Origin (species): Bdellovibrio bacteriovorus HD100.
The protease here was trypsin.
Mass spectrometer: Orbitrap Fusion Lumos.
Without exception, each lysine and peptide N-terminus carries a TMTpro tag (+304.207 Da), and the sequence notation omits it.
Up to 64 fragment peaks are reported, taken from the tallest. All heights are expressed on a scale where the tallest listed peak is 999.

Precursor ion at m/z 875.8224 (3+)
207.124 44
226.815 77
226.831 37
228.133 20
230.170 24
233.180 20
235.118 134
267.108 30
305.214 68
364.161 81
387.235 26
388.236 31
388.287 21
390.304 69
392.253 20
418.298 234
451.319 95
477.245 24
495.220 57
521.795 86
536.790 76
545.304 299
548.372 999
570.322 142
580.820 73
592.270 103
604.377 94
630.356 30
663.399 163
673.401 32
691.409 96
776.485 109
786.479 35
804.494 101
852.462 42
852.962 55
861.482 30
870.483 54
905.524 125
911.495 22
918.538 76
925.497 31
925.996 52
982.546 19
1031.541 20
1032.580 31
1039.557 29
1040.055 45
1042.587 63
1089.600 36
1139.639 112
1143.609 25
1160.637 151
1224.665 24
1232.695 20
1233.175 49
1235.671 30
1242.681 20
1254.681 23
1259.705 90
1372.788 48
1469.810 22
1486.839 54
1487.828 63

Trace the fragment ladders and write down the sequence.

The precursor m/z of 875.8224 at charge 3+ translates to a neutral mass of 2624.445 Da.

y series (read from the C-terminus; start 19.018, water plus a proton):
y1 451.319: +432.301 = K(+304.21)
y2 548.372: +97.053 = P
y3 663.399: +115.027 = D
y4 776.485: +113.086 = L/I
y5 905.524: +129.039 = E
y6 1042.587: +137.063 = H
y7 1139.639: +97.052 = P
Difference between MH+ and the last y ion: 1485.81 = a stretch that the mass alone does not identify

b ladder, read from the N-terminal end, beginning with a proton (1.007):
b1 418.298: +417.291 = L/I with the terminal +304.21
b2 604.377: +186.079 = W
b3 691.409: +87.032 = S
b4 804.494: +113.085 = L/I
b5 918.538: +114.044 = N
b6 1032.580: +114.042 = N
b7 1089.600: +57.020 = G
b8 1160.637: +71.037 = A
b9 1259.705: +99.068 = V
b10 1372.788: +113.083 = L/I
b11 1486.839: +114.051 = N

Peptide matched to the spectrum: IWSLNNGAVLNPHEIDPK, computed mass 2624.457 Da. The steps do not tell L from I, so the letters chosen there are not shown by the ladders.

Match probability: 99%
Peak identities: y2 = 548.372; b1 = 418.298; y3 = 663.399; b8 = 1160.637; y7^2+ = 570.322; int(PH) = 235.118; y5 = 905.524; y7 = 1139.639; y4 = 776.485; int(PHEID) = 592.270; b4 = 804.494; b3 = 691.409; y1 = 451.319; b2 = 604.377; b9 = 1259.705; y6^2+ = 521.795; int(PHE) = 364.161; b5 = 918.538; a1 = 390.304; whole tag = 305.214; y6 = 1042.587; int(HEID) = 495.220; b13-NH3^2+ 13C = 852.962; b11 = 1486.839; b14^2+ 13C = 925.996; b10 = 1372.788; b16^2+ 13C = 1040.055; int(PH-CO) = 207.124; b13-NH3^2+ = 852.462; b7 = 1089.600; b4-H2O = 786.479; b3-H2O = 673.401; b14^2+ = 925.497; b6 = 1032.580; int(HE) = 267.108; y8-H2O = 1235.671; b16^2+ = 1039.557; b8-NH3 = 1143.609; int(PHEI) = 477.245; y14^2+ = 911.495; b11-NH3 = 1469.810; int(LN) = 228.133; b9-NH3 = 1242.681